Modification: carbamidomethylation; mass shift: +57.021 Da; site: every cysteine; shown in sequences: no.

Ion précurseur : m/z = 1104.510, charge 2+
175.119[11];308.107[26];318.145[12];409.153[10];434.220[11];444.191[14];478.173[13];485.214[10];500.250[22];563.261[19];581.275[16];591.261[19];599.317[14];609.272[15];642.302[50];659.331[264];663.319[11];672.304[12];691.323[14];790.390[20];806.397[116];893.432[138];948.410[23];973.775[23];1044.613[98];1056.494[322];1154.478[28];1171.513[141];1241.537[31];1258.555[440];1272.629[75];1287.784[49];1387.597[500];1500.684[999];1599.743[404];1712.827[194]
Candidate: FCTSLVLESDYSFPQMQR
Confidence: 0.99
Molecular formula: C97H146N24O31S2
Monoisotopic mass: 2207.0027 Da
Share of listed intensity explained: 89%
Bond coverage: 14 of 17
Organism: Toxoplasma gondii
Order taken from the database: F1-C2, P14-Q15, M16-Q17
Fragment matches:
| m/z | ion |
|---|---|
| 175.119 | y1 |
| 308.107 | b2 |
| 409.153 | b3 |
| 434.220 | y3 |
| 478.173 | b4-H2O |
| 581.275 | a5 |
| 591.261 | b5-H2O |
| 609.272 | b5 |
| 642.302 | y5-NH3 |
| 659.331 | y5 |
| 806.397 | y6 |
| 893.432 | y7 |
| 1056.494 | y8 |
| 1171.513 | y9 |
| 1241.537 | y10-NH3 |
| 1258.555 | y10 |
| 1387.597 | y11 |
| 1500.684 | y12 |
| 1599.743 | y13 |
| 1712.827 | y14 |

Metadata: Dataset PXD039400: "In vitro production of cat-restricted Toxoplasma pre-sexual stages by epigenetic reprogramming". The study's record names Homo sapiens and Toxoplasma gondii RH. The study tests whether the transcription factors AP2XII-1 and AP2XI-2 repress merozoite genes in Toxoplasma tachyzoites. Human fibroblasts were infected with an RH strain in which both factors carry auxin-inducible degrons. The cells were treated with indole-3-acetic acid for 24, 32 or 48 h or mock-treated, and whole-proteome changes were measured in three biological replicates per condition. Sample conditions: strain: RH AP2XII-1 mAID / AP2XI-2 mAID; material: infected human foreskin fibroblast cells; genotype: AP2XII-1 and AP2XI-2 conditional double knockdown (auxin-inducible degron); treatment: indole-3-acetic acid (AP2 depletion); time: 48 h; medium: DMEM with 10% fetal bovine serum. The enzyme used for digestion was trypsin. Acquisition was done on Q Exactive HF.